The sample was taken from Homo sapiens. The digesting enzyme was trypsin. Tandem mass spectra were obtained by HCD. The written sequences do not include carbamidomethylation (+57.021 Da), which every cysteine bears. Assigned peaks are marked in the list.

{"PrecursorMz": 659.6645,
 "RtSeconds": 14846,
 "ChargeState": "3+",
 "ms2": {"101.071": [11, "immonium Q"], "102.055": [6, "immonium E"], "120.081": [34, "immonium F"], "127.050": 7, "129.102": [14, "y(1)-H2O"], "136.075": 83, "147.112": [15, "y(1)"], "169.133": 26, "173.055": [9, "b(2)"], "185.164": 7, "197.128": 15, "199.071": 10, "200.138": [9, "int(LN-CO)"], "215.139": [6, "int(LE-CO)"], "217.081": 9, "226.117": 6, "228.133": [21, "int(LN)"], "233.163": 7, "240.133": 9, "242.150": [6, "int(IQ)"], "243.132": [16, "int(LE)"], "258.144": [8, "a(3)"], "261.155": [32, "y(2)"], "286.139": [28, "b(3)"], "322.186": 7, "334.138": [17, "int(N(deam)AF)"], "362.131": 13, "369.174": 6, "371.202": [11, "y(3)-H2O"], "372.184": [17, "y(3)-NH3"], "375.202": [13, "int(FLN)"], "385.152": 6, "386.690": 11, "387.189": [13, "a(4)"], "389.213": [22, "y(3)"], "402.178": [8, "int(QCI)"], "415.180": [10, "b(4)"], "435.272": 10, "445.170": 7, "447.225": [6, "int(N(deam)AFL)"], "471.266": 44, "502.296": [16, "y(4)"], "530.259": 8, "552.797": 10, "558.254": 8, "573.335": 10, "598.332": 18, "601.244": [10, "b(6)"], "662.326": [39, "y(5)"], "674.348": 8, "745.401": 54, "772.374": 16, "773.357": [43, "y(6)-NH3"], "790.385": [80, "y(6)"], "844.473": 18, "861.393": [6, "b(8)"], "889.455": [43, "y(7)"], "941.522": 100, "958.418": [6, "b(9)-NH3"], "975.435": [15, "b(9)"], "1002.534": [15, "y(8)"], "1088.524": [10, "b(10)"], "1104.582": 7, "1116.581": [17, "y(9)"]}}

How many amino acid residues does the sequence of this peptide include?
It contains 17 residues.

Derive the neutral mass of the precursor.
From (m/z − 1.00728) × 3 we get 1975.972 Da.

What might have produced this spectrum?
  GDLEN(deam)AFLNLVQCIQNK 99%

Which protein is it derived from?
Annexin A2 (ANXA2, P07355), residues 250 to 266.

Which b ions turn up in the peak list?
b2, b3, b4, b6, b8, b9 and b10.

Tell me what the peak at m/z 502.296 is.
For m/z 502.296, the assignment is y(4): the last 4 residues (IQNK), charge 1+.

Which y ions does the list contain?
y1, y2, y3, y4, y5, y6, y7, y8 and y9.